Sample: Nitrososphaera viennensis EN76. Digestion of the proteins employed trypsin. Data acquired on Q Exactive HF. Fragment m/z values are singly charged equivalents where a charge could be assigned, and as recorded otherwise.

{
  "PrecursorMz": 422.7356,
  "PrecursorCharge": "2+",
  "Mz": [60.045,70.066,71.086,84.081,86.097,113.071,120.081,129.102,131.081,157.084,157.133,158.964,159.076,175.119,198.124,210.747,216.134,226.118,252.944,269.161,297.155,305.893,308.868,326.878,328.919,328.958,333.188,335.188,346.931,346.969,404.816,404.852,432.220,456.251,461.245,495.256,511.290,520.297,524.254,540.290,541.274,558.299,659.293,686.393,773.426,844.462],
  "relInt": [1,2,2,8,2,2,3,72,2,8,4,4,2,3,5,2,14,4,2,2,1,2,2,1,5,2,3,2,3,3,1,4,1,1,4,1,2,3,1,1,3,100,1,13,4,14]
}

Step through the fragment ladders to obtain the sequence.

The precursor appears at m/z 422.7356 with charge 2+; its neutral mass is 843.457 Da.

y ions read from the C-terminal end; the starting point is water plus a proton (19.018):
y1 175.119: +156.101 = R
y3 333.188: +158.069 = a gap, perhaps A + S, or G + T
y4 461.245: +128.057 = Q
y5 558.299: +97.054 = P
y6 686.393: +128.094 = K
y7 773.426: +87.033 = S
Mass difference, last y ion to MH+: 71.04 = A

These singly charged ions give only part of the sequence: ASKPQ{158.069}R.

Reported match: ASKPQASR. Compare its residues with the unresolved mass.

- AS: calculated 158.069, observed 158.069
Its calculated mass is 843.456 Da, and the precursor gives 843.457.

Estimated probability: 99%
What each peak is: 175.119 [y1] | 333.188 [y3] | 461.245 [y4] | 558.299 [y5] | 686.393 [y6] | 773.426 [y7] | 159.076 [b2] | 540.290 [y5-18] | 541.274 [y5-17] | 335.188 [y6-17^2] | 269.161 [b3-18] | 495.256 [b5-17] | 131.081 [a2] | 844.462 [parent] | 198.124 [int(PQ-28)] | 216.134 [int(SK)] | 226.118 [int(PQ)] | 297.155 [int(PQA)] | 60.045 [imm. S] | 70.066 [imm. P] | 84.081 [imm. K-17]